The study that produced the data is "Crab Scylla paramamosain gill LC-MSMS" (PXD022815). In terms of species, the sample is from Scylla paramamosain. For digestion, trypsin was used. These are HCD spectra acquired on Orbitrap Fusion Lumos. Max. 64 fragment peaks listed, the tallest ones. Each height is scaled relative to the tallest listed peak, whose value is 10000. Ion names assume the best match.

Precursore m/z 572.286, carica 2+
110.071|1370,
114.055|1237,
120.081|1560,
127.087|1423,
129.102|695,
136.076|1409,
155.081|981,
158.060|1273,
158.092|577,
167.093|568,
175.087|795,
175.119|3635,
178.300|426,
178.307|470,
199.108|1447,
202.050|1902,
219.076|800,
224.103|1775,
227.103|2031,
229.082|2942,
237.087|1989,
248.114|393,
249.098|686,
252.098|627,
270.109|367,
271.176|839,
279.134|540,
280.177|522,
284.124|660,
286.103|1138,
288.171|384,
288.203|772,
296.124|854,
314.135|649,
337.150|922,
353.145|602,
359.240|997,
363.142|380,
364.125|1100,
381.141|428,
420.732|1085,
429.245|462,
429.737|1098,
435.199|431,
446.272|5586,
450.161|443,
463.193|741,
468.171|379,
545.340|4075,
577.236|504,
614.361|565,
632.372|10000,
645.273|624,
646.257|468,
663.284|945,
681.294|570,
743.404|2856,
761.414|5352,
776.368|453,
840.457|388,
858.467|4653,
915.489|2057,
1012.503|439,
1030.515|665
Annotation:
| m/z | ion |
|---|---|
| 175.119 | y1 +R |
| 288.203 | y2 +I |
| 359.240 | y3 +A |
| 446.272 | y4 +S |
| 545.340 | y5 +V |
| 632.372 | y6 +S |
| 761.414 | y7 +E |
| 858.467 | y8 +P |
| 429.737 | y8++ |
| 915.489 | y9 +G |
| 1030.515 | y10 +D |
| 114.055 | b1 +[Acetyl]-A |
| 229.082 | b2 +D |
| 286.103 | b3 +G |
| 158.092 | y1-NH3 |
| 271.176 | y2-NH3 |
| 429.245 | y4-NH3 |
| 614.361 | y6-H2O |
| 743.404 | y7-H2O |
| 840.457 | y8-H2O |
| 420.732 | y8-H2O++ |
| 1012.503 | y10-H2O |
| 127.087 | int. GP-CO |
| 155.081 | int. GP |
| 199.108 | int. PE-CO |
| 227.103 | int. PE |
| 270.109 | int. DGP |
| 284.124 | int. GPE |
| 296.124 | int. PES-H2O |
| 314.135 | int. PES |
Interpretation: [Acetyl]-ADGPESVSAIR, probability 99%
Mods: acetylation on the N-terminus
Calculated monoisotopic mass: 1142.5568 Da
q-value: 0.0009
From protein: NADH dehydrogenase [ubiquinone] 1 beta subcomplex subunit 4 (O3P69_009113, A0AAW0SHH5)
Organism: Scylla paramamosain